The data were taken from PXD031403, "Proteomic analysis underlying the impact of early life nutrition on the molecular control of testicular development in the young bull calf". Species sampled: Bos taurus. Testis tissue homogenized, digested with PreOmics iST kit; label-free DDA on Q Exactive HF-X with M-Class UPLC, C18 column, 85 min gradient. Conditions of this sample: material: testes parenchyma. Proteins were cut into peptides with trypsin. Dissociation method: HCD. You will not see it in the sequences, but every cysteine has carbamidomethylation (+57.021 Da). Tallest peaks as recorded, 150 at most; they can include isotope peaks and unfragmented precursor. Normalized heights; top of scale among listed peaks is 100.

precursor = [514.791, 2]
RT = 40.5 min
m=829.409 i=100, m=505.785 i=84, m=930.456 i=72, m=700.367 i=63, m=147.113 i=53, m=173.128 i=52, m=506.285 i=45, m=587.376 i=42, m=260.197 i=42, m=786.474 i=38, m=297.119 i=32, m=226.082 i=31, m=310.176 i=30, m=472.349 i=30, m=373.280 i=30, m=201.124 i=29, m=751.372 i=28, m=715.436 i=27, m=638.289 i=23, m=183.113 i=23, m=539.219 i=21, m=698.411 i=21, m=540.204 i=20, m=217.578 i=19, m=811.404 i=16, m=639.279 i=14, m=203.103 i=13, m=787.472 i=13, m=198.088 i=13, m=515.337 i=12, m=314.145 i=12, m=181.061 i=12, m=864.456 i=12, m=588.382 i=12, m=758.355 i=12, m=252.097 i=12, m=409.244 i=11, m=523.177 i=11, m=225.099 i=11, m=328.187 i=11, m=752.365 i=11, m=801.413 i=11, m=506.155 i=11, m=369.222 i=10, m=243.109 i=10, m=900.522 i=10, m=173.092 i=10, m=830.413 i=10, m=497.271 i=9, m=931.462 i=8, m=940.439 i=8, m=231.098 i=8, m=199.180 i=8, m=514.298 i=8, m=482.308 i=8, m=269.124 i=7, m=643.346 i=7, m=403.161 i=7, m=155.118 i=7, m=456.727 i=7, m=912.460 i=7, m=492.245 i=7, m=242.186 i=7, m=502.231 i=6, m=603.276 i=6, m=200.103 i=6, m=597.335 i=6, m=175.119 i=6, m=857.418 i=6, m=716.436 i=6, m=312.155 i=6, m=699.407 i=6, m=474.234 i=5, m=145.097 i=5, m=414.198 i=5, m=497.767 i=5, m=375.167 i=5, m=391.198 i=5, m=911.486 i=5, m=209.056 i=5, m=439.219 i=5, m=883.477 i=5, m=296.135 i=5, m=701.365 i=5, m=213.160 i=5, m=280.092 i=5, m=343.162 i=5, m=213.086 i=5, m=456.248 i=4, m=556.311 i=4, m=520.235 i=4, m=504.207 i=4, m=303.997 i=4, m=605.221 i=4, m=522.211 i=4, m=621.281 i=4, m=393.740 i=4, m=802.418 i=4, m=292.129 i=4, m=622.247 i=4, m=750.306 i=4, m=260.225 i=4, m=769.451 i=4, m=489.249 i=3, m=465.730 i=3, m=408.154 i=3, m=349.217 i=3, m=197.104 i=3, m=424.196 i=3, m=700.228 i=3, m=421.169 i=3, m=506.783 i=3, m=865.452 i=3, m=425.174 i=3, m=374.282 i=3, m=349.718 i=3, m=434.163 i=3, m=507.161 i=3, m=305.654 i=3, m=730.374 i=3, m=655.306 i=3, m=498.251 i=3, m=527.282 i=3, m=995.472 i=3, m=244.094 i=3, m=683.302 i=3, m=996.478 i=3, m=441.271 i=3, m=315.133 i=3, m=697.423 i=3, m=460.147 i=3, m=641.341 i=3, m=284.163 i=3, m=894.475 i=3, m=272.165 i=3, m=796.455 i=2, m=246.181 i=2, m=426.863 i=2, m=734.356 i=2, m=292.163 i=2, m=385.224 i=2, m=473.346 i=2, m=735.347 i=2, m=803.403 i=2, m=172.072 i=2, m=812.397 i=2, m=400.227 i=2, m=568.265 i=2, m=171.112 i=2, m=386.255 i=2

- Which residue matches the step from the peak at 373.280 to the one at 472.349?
  The two peaks differ by 99.069; this matches valine (V), residue mass 99.068.

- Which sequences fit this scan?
  1) QNAQDVLLK [very high, 99%]

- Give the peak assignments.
  y1 (147.113), y2 (260.197), y3 (373.280), y4 (472.349), y5 (587.376), y6 (715.436), y7 (786.474), y7++ (393.740), y8 (900.522), b2 (243.109), b3 (314.145), y2-H2O (242.186), y6-H2O (697.423), y6-NH3 (698.411), y6-H2O++ (349.217), y7-NH3 (769.451), y7-NH3++ (385.224), b2-H2O (225.099), b2-NH3 (226.082), b3-H2O (296.135), b3-NH3 (297.119), b4-H2O (424.196), b4-NH3 (425.174), b5-H2O (539.219), b5-NH3 (540.204), b6-H2O (638.289), b6-NH3 (639.279), b7-H2O (751.372), b8-H2O (864.456), prec-H2O++ (505.785), int AQ (200.103), int VL (213.160), int QD (244.094), int AQD (315.133), int DVL (328.187), int QDV (343.162), int AQDV (414.198), int DVLL (441.271), int QDVL (456.248), y6-H2O++ isotope (349.718), y3 isotope (374.282), prec-H2O++ isotope (506.285), prec-H2O++ 2nd isotope (506.783), y5 isotope (588.382), y6 isotope (716.436), y7 isotope (787.472), b8-H2O isotope (865.452)
Looks chimeric with: VTEGSFVYK, charge 2, m/z 515.27; its peaks: b2 (201.124), y2 (310.176), y3 (409.244), y4 (556.311), y5 (643.346), y6 (700.367), y7 (829.409), y8 (930.456)